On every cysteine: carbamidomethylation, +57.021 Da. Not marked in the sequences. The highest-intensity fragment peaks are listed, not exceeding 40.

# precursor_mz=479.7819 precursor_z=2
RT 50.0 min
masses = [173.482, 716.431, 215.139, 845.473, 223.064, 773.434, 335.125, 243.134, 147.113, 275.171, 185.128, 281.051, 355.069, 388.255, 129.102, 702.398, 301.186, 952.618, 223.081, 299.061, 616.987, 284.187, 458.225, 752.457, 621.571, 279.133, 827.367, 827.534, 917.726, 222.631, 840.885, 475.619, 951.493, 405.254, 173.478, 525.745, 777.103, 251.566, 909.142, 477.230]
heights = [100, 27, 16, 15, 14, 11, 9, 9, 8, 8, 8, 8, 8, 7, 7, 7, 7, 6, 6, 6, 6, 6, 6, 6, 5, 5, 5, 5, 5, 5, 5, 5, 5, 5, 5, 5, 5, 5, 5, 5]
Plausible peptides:
1. LENTLLQK (high, 99%)
Mods: none; Formula: C42H75N11O14; Calculated mass: 957.5495 Da; Precursor error: -0.3 ppm; Share of listed intensity explained: 26%; Backbone bonds with an ion: 6 of 7; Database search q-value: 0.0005; From protein: Protein kinase domain-containing protein (CHLRE_11g481000v5, A0A2K3D8P8); Precursor neutral mass: 957.549 Da; Residues whose order the peaks leave open: N3-T4
Fragment matches:
* 147.113 = y1
* 275.171 = y2
* 388.255 = y3
* 716.431 = y6
* 845.473 = y7
* 243.134 = b2
* 458.225 = b4
* 129.102 = y1-H2O
* 215.139 = a2

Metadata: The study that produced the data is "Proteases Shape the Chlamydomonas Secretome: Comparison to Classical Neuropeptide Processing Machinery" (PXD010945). Sample organism: Chlamydomonas reinhardtii. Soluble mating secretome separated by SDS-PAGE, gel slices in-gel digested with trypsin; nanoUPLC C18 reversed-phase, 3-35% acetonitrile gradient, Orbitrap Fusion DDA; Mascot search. Sample details: material: soluble secretome of mating gametes; extract: SDS-PAGE gel slice, tryptic digest. The proteins underwent trypsin digestion. The spectra come from Orbitrap Fusion, and fragmentation was by HCD.